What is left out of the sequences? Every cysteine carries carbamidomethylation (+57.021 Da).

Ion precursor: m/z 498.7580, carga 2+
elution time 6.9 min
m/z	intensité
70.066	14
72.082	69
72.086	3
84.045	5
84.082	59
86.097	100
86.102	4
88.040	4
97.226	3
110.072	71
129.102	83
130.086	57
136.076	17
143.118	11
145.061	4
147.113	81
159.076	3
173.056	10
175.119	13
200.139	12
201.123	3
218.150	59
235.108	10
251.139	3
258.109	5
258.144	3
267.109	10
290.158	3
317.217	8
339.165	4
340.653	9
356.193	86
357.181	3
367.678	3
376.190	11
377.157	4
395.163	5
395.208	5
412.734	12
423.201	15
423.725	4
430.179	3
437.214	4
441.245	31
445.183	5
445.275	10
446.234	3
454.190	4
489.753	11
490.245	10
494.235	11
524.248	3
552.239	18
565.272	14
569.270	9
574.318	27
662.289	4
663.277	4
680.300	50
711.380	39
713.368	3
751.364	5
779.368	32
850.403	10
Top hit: DGLHEQVAK (confident)
Chemical formula: C42H69N13O15
Precursor error: -2.2 ppm
Explained intensity: 86%
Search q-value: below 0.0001
Neutral mass: 995.501 Da
Residues whose order the peaks leave open: none
Assigned peaks: 147.113 y1, 218.150 y2, 317.217 y3, 445.275 y4, 574.318 y5, 711.380 y6, 356.193 y6^2, 412.734 y7^2, 441.245 y8^2, 173.056 b2, 423.201 b4, 552.239 b5, 680.300 b6, 340.653 b6^2, 779.368 b7, 850.403 b8, 129.102 y1-H2O, 130.086 y1-NH3, 200.139 y2-H2O, 201.123 y2-NH3, 662.289 b6-H2O, 663.277 b6-NH3, 88.040 a1, 145.061 a2, 258.144 a3, 524.248 a5, 489.753 precursor-H2O^2, 490.245 precursor-NH3^2, 258.109 internal EQ, 267.109 internal HE, 437.214 internal GLHE, 494.235 internal HEQV, 72.082 imm(V), 84.045 imm(E-H2O), 84.082 imm(K-NH3), 86.097 imm(L/I), 110.072 imm(H)

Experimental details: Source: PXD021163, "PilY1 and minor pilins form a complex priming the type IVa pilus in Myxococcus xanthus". Organism of origin: Myxococcus xanthus DK 1622. Conditions of this sample: strain: DK1622 derivative. The enzyme used for digestion was trypsin. Spectrometer: Q Exactive.